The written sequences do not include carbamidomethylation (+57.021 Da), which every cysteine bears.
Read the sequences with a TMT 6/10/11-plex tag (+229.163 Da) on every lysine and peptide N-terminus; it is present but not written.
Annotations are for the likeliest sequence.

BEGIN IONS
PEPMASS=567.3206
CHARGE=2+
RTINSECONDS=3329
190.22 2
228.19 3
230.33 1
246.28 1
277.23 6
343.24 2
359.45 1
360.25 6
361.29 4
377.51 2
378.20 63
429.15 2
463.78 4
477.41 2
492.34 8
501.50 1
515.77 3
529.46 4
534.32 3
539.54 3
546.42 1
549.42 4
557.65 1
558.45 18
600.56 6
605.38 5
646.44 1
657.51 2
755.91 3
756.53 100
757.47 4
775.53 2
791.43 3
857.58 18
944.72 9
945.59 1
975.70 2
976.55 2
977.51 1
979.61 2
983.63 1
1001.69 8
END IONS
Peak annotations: 756.53 [b6], 378.20 [y4], 558.45 [p-H2O++], 857.58 [b7], 944.72 [b8], 1001.69 [b9], 360.25 [y4-H2O], 277.23 [y3], 600.56 [b4], 605.38 [y7], 757.47 [b6 isotope], 529.46 [b3], 534.32 [y6], 791.43 [y9], 657.51 [b5], 190.22 [y2], 983.63 [b9-H2O], 945.59 [b8 isotope]
Possible sequences:
- ISVAGVTSGN (prob. 0.99)
From protein: Aspartate aminotransferase, mitochondrial (Got2, P05202); Residues: 408-417; Taxon: Mus musculus; Observed mass: 1132.627 Da; Cleavage: one end was not made by the enzyme

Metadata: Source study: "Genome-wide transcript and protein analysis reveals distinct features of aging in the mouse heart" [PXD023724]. Taxon: Mus musculus. Sample conditions: strain: Diversity Outbred; material: heart; mixed in run: 10 mice of ages 6, 12 and 18 months, both sexes. The peptides result from digestion with trypsin. Fragmentation: CID; instrument: Orbitrap Fusion. Fragments were measured at unit resolution, so match them within 0.5 m/z.